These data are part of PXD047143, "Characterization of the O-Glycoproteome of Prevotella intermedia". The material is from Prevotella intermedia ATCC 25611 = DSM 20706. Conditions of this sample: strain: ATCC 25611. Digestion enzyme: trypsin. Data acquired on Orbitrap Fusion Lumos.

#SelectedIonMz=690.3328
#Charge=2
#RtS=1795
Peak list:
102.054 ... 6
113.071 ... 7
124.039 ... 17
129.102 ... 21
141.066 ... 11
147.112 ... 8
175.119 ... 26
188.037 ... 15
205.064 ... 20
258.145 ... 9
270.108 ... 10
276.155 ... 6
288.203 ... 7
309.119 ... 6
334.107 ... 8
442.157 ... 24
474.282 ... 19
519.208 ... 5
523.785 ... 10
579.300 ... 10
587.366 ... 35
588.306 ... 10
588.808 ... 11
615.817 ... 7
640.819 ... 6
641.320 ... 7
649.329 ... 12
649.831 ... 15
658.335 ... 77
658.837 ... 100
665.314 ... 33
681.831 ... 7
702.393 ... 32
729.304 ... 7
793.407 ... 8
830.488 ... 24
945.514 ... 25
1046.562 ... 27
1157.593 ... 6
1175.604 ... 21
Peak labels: [(102.05, "immonium E"), (141.07, "b2-CH4SO"), (175.12, "y1"), (205.06, "b2"), (270.11, "b3-CH4SO"), (288.20, "y2"), (334.11, "b3"), (474.28, "y3"), (523.79, "y8^2+"), (579.30, "y9-H2O^2+"), (587.37, "y4"), (588.31, "y9^2+"), (588.81, "y9^2+ iso1"), (658.34, "parent-CH4SO^2+"), (658.84, "parent-CH4SO^2+ iso1"), (702.39, "y5"), (729.30, "b7-CH4SO"), (830.49, "y6"), (945.51, "y7"), (1046.56, "y8"), (1157.59, "y9-H2O"), (1175.60, "y9")]
Leading candidate: GM(ox)ETDKDIWIR, probability 99%
Modifications: oxidation on M2
Chemical formula: C59H94N16O20S
Theoretical neutral mass: 1378.6551 Da
Matched intensity: 70%
Neutral mass: 1378.651 Da